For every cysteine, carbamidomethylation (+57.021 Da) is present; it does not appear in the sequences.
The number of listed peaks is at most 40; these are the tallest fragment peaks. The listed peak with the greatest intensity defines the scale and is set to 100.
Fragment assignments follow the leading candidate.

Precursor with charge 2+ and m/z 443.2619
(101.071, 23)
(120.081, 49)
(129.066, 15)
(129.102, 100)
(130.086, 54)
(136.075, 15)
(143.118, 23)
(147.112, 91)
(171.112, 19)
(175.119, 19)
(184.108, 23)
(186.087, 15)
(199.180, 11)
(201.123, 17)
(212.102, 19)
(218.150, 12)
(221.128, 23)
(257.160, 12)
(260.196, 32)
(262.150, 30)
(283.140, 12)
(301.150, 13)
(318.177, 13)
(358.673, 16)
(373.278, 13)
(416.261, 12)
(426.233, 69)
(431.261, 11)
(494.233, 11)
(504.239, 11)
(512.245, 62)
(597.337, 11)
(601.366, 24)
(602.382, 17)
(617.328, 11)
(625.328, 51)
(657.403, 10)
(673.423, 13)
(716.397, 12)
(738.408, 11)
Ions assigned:
ion	m/z
a2	101.07
b2	129.07
y1-18	129.10
y1-17	130.09
y1	147.11
b3	186.09
y3-17	301.15
y3	318.18
y4	431.26
y6	601.37
Likeliest peptide: GAGVAVLNGK (near certain)
Molecular formula: C38H68N12O12 | Error: +1.4 ppm | Backbone bonds with an ion: 6 of 9 | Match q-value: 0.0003 | Source protein: Influenza virus NS1A-binding protein (IVNS1ABP, Q9Y6Y0) | Measured neutral mass: 884.509 Da | Residues the ladder does not order: G1-A2, A5-V6, N8-G9

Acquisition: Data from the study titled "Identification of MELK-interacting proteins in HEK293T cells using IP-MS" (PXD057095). The sample analysed here came from Homo sapiens. Recorded for this sample: strain: HEK293T; material: cell lysate; extract: anti-FLAG immunoprecipitate, 3×FLAG peptide eluate; time: 48 h after transfection. The proteins were cleaved with trypsin. Fragmentation was carried out by HCD, with Q Exactive HF as the instrument.